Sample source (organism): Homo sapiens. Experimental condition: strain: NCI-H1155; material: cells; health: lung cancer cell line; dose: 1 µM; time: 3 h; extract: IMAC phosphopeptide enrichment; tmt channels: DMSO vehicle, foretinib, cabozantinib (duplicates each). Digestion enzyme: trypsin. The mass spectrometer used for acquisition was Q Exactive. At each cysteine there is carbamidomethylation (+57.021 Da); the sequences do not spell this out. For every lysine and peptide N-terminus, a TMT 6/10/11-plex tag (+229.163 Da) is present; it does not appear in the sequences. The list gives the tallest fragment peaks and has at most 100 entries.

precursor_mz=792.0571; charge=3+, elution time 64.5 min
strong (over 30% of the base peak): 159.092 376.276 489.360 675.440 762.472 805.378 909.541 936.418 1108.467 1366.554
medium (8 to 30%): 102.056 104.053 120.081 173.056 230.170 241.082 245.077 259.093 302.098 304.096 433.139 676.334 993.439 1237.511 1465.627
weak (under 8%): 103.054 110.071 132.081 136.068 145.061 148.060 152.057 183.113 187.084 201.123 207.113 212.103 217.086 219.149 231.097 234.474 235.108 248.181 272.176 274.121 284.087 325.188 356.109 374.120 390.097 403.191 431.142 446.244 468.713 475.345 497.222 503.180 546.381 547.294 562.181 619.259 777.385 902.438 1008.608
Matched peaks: [(376.28, "y1+ +K"), (489.36, "y2+ +L"), (675.44, "y3+ +W"), (762.47, "y4+ +S"), (909.54, "y5+ +F"), (1008.61, "y6+ +V"), (446.24, "b2+ +SE"), (547.29, "b3+ +T"), (676.33, "b4+ +E"), (805.38, "b5+ +E"), (936.42, "b6+ +M"), (993.44, "b7+ +G"), (1108.47, "b8+ +D"), (1237.51, "b9+ +E"), (1366.55, "b10+ +E"), (1465.63, "b11+ +V"), (777.39, "a5+"), (145.06, "internal GD-CO"), (173.06, "internal GD"), (207.11, "internal FS-CO"), (231.10, "internal ET"), (235.11, "internal FS"), (241.08, "internal EE-H2O"), (245.08, "internal DE"), (259.09, "internal EE"), (274.12, "internal SW"), (284.09, "internal GDE-H2O"), (302.10, "internal GDE"), (304.10, "internal MGD"), (356.11, "internal DEE-H2O"), (374.12, "internal DEE"), (431.14, "internal GDEE"), (433.14, "internal EMGD"), (102.06, "immonium E"), (104.05, "immonium M"), (120.08, "immonium F"), (159.09, "immonium W"), (230.17, "whole tag")]
Peptide: SETEEMGDEEVFSWLK
Reliability: 99%
Chemical formula: C99[13C]8H162N20[15N]2O36S; Backbone bonds with an ion: 14 of 15; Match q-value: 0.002; Source protein: Lysine-specific demethylase 3B (KDM3B, Q7LBC6); Residues: 1066-1081; Protein's organism: Homo sapiens; Order taken from the database: S1-E2